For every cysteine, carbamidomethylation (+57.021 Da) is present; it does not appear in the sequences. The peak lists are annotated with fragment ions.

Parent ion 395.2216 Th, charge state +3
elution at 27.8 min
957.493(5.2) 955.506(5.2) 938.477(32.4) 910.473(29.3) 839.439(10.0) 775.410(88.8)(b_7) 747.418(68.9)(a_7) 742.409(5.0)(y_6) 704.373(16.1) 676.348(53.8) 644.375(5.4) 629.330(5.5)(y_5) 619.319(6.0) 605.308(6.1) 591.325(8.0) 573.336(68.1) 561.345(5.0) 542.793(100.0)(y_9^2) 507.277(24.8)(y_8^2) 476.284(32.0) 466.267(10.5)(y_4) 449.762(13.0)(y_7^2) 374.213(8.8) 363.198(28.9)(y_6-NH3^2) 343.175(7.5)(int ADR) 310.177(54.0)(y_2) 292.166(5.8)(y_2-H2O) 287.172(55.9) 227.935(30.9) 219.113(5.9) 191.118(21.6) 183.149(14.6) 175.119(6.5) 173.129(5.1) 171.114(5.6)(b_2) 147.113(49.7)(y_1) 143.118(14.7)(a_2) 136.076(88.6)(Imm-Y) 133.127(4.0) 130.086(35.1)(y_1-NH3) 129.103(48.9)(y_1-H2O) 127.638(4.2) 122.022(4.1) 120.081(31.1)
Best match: VADRLYGVYK (firm)
Mods: none; Monoisotopic mass: 1182.6397 Da; Matched intensity: 58%; Bonds covered: 9 of 9; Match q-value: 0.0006; Measured neutral mass: 1182.643 Da; Residues whose order the peaks leave open: none

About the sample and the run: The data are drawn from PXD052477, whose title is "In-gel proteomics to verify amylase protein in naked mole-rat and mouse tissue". Organisms in this study: Mus musculus and Heterocephalus glaber. Experimental condition: extract: in-gel tryptic digest. Protein cleavage by trypsin. Instrument and fragmentation method: Orbitrap Exploris 480, HCD.